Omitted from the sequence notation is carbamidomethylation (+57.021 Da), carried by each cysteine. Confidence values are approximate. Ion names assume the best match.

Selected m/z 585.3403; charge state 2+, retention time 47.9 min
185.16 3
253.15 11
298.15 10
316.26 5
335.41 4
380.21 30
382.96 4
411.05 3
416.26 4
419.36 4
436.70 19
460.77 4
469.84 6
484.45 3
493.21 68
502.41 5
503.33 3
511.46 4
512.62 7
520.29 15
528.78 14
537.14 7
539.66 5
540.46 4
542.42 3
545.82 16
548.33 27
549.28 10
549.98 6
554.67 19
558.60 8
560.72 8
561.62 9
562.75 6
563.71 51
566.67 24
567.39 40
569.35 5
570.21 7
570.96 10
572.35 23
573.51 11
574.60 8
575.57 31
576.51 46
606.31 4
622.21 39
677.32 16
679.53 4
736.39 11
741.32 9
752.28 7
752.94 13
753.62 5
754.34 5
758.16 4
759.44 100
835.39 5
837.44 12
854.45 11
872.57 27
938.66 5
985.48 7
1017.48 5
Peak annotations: 493.21 y5, 622.21 y6 +E, 759.44 y7 +H, 380.21 y7²⁺, 872.57 y8 +L, 436.70 y8²⁺, 985.48 y9 +L, 528.78 y10²⁺ +A, 185.16 b2 +LA, 298.15 b3 +L, 548.33 b5 +LH, 677.32 b6 +E, 835.39 b8 +GT, 419.36 y4-NH3, 741.32 y7-H2O, 854.45 y8-H2O, 576.51 prec-H2O²⁺, 549.28 b5 isotope
Rank 1: LALLHEGTGPR[Label:13C(6)] - 99%
Calculated mass: 1168.6660 Da | Precursor error: +0.1 ppm | Share of listed intensity explained: 49% | Bond coverage: 7 of 10 | Organism: Mus musculus

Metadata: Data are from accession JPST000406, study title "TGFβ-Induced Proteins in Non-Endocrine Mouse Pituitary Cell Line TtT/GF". Organism of origin: Mus musculus. Sample details: strain: TtT/GF; material: cultured cells; silac mix: vehicle (light) and TGFβ (heavy); fraction: fraction 15. For digestion, trypsin was used. The instrument used was LTQ Orbitrap. MS2 resolution: low (0.5 m/z tolerance).